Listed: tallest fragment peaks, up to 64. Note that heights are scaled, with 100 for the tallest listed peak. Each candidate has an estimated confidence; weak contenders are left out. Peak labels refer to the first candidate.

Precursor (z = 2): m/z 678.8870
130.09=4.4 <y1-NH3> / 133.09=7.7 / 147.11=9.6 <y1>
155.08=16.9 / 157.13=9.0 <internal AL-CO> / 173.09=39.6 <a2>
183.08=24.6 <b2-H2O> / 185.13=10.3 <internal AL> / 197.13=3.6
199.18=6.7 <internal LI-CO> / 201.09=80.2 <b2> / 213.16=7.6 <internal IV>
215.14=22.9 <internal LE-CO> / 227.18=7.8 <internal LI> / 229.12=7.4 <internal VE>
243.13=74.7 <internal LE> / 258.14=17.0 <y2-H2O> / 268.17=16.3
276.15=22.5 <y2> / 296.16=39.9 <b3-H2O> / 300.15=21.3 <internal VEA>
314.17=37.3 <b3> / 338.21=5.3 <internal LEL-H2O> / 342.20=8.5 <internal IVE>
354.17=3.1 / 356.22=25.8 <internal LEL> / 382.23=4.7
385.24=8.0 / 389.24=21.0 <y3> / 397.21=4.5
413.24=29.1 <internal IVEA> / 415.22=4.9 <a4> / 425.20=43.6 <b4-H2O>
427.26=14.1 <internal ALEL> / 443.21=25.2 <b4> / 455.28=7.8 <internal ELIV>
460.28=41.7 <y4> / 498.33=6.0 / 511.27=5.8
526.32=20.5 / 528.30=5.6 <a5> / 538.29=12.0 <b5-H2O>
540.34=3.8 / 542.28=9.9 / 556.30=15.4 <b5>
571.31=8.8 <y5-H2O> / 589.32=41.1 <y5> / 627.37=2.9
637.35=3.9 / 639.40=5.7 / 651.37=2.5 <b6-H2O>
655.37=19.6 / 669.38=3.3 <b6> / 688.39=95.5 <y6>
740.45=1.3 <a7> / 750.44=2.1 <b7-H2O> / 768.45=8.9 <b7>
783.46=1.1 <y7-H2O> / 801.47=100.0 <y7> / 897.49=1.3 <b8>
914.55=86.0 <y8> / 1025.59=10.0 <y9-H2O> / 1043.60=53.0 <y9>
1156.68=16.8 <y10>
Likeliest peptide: EALELIVEAIEK (99%)
Mods: none
Monoisotopic mass: 1355.7548 Da
Share of listed intensity explained: 89%
Cleavages seen: 10 of 11

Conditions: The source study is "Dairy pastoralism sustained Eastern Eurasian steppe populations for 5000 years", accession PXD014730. Recorded for this sample: organism: Homo sapiens (ancient); material: dental calculus; extract: demineralized, SP3 protein extraction. The enzyme used for digestion was trypsin. Analysis was carried out on Q Exactive.